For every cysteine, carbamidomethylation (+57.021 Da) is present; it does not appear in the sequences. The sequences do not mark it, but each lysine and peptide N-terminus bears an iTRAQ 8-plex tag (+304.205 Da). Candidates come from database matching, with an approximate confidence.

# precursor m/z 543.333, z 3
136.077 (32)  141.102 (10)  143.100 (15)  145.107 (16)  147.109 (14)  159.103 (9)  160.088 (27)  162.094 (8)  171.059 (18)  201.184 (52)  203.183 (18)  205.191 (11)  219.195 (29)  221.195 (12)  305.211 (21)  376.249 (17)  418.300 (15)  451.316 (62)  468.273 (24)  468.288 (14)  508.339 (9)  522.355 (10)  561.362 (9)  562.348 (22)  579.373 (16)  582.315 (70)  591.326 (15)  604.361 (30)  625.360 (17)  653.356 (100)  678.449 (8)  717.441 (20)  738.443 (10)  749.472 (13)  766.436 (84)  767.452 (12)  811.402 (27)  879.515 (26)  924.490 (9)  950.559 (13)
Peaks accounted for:
| m/z | ion |
|---|---|
| 451.316 | y1 |
| 579.373 | y2 |
| 678.449 | y3 |
| 749.472 | y4 |
| 468.273 | b1 |
| 582.315 | b2 |
| 653.356 | b3 |
| 766.436 | b4 |
| 879.515 | b5 |
| 950.559 | b6 |
| 561.362 | y2-H2O |
| 562.348 | y2-NH3 |
| 625.360 | a3 |
| 738.443 | a4 |
| 136.077 | Imm-Y |
| 305.211 | intact tag |
First choice: YNALLAVQK
Estimated confidence: 0.99
Close rivals: none found
Modifications: only the fixed ones
Chemical formula: C61[13C]14H126N18[15N]2O19
Intensity explained: 56%
Cleavages seen: 8 of 8
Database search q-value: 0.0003
Protein match: V-type proton ATPase subunit H (Atp6v1h, Q8BVE3)
Position in protein: 450-458
Measured neutral mass: 1626.977 Da

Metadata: Sample organism: Mus musculus. The peptides result from digestion with trypsin. What were the spectra measured on? TripleTOF 5600.